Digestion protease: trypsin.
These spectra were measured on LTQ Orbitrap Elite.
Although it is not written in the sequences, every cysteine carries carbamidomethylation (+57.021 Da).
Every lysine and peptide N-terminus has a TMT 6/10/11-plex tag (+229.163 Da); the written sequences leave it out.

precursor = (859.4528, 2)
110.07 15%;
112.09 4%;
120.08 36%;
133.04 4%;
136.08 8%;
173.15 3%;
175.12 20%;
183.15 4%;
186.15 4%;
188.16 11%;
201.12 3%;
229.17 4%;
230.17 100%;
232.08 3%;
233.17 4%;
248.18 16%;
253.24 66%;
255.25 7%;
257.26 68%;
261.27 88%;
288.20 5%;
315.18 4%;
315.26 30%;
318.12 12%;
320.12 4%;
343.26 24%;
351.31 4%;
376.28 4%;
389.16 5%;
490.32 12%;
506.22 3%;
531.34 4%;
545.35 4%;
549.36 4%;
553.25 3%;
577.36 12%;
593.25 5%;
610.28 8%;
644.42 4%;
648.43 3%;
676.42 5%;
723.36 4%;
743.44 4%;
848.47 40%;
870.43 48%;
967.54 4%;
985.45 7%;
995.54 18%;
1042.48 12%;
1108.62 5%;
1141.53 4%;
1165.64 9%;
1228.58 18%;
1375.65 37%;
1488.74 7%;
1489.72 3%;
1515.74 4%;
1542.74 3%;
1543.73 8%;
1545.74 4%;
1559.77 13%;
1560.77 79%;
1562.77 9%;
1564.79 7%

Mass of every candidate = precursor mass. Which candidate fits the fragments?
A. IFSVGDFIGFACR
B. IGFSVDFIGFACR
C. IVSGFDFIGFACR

(A)
Ion matches (b and y): 17 for A, 12 for B and 12 for C.

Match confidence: high
Matched peaks: 175.12 y1, 553.25 y4, 610.28 y5, 723.36 y6, 870.43 y7, 985.45 y8, 1042.48 y9, 1228.58 y11, 1375.65 y12, 343.26 b1, 490.32 b2, 577.36 b3, 676.42 b4, 848.47 b6, 995.54 b7, 1108.62 b8, 1165.64 b9, 318.12 y2-NH3, 389.16 y3-NH3, 593.25 y5-NH3, 315.26 a1, 549.36 a3, 648.43 a4, 320.12 internal GDF, 112.09 Imm-R-NH3, 120.08 Imm-F, 133.04 Imm-C(cam), 230.17 whole tag